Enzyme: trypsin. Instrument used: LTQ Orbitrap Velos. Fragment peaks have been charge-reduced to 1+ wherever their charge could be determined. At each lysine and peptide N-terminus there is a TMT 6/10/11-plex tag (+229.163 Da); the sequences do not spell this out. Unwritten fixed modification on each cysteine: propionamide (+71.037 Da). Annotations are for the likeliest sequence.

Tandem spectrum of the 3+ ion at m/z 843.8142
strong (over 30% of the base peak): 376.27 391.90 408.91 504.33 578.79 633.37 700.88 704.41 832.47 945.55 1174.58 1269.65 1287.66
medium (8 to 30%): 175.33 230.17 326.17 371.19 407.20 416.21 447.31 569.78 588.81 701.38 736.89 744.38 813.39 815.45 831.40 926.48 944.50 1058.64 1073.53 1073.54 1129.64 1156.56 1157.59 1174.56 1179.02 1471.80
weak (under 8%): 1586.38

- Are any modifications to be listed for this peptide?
  Nope.

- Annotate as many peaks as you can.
  376.27 [y1], 447.31 [y2], 504.33 [y3], 633.37 [y4], 704.41 [y5], 832.47 [y6], 945.55 [y7], 1058.64 [y8], 744.38 [b5], 831.40 [b6], 944.50 [b7], 1073.54 [b8], 1174.58 [b9], 1287.66 [b10], 1471.80 [b12], 815.45 [y6-NH3], 813.39 [b6-H2O], 926.48 [b7-H2O], 1156.56 [b9-H2O], 1269.65 [b10-H2O], 230.17 [tag ion]

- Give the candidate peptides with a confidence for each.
  QSNNASLETLLALLQAEGAK, probability 0.99

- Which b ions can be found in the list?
  b5, b6, b7, b8, b9, b10 and b12.

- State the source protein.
  Vacuolar protein sorting-associated protein 37B (Vps37b, Q8R0J7), residues 97 to 116.

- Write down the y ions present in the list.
  y1, y2, y3, y4, y5, y6, y7 and y8.